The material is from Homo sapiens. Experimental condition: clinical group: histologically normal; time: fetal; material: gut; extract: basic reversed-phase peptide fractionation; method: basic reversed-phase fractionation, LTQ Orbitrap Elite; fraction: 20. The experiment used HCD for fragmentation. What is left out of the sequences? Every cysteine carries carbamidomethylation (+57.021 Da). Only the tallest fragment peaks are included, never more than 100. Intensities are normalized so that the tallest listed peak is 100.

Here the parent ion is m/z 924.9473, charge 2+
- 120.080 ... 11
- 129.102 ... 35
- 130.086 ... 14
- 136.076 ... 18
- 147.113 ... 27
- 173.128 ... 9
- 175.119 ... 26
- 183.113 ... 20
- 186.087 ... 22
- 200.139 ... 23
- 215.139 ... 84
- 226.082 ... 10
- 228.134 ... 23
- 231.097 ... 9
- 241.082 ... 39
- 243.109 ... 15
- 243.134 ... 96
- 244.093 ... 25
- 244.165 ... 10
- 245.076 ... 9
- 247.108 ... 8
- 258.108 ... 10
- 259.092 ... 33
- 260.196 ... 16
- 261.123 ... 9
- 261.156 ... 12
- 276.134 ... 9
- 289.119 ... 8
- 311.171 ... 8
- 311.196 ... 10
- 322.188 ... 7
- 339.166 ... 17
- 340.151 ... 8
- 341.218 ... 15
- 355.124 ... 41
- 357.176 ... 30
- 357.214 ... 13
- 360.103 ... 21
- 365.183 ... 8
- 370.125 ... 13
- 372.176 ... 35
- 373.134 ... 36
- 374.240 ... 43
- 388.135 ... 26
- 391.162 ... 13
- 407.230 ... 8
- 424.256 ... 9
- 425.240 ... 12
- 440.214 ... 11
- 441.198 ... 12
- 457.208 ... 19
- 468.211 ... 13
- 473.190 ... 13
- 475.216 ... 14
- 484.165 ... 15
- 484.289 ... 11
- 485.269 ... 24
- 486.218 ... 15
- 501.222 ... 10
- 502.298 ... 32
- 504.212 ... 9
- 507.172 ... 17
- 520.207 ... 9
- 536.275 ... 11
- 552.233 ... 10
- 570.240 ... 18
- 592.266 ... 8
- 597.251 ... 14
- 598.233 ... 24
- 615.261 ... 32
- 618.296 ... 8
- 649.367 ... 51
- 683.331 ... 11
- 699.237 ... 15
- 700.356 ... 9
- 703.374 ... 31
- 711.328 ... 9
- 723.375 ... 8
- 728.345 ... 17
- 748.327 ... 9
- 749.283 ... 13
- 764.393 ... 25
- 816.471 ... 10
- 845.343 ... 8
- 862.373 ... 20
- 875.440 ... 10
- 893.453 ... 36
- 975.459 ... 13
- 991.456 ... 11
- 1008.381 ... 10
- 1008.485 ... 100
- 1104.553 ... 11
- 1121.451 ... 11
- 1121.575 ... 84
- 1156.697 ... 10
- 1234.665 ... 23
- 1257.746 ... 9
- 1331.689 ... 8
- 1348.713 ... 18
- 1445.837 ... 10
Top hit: IEEENLIDEDFQNLK
ID confidence: 99%
Modifications: none
Bond coverage: 11 of 14
Taxon: Homo sapiens
Observed mass: 1847.880 Da
Order not shown by the fragments: I1-E2, I7-E9
What each peak is: y1 147.113, y2 260.196, y3 374.240, y4 502.298, y5 649.367, y6 764.393, b2 243.134, b3 372.176, b4 501.222, b5 615.261, b6 728.345, y1-H2O 129.102, y1-NH3 130.086, y3-NH3 357.214, y4-H2O 484.289, y4-NH3 485.269, b5-H2O 597.251, b5-NH3 598.233, a2 215.139, internal ENL-H2O 339.166, internal NLI 341.218, internal EEN-H2O 355.124, internal ENL 357.176, internal DED 360.103, internal EEE-H2O 370.125, internal EEN 373.134, internal EEE 388.135, internal DFQ 391.162, internal IDED 473.190, internal EENL 486.218, internal DEDF 507.172, internal EDFQ 520.207, F immonium 120.080